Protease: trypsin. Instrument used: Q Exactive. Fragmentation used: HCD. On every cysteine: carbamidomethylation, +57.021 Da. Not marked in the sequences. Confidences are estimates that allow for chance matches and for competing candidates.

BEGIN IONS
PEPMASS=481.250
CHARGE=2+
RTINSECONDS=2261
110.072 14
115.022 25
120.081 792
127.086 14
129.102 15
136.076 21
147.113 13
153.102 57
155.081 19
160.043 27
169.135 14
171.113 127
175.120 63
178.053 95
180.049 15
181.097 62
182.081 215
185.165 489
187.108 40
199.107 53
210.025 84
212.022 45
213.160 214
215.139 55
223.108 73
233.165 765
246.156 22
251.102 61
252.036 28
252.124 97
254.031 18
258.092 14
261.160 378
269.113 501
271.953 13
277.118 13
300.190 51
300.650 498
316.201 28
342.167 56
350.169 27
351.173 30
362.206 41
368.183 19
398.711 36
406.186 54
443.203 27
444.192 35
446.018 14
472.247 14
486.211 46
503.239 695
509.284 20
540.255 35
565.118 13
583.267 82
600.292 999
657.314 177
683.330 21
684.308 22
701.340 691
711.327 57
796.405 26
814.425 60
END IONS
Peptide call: FLTPPCAR
Assignment confidence: near certain, 99%
Close rivals: none
Bonds covered: 7 of 7
Source protein: Signal transducer and activator of transcription 1-alpha/beta (STAT1, P42224)
Location: 487-494
Species: Homo sapiens
Neutral mass: 960.485 Da
Residues whose order the peaks leave open: none
Identified fragments:
600.292	y5
120.081	F immonium
233.165	a2
503.239	y4
701.340	y6
300.650	y5(2+)
261.160	b2
171.113	int(TP-CO)
252.124	y4(2+)
583.267	y5-NH3
175.120	y1
181.097	int(TP-H2O)
814.425	y7
342.167	y6-H2O(2+)
215.139	int(LT)
406.186	y3
199.107	int(TP)
486.211	y4-NH3
362.206	b3
398.711	y7-H2O(2+)
351.173	y6(2+)
246.156	y2
684.308	y6-NH3
683.330	y6-H2O
472.247	parent-H2O(2+)
258.092	int(PC)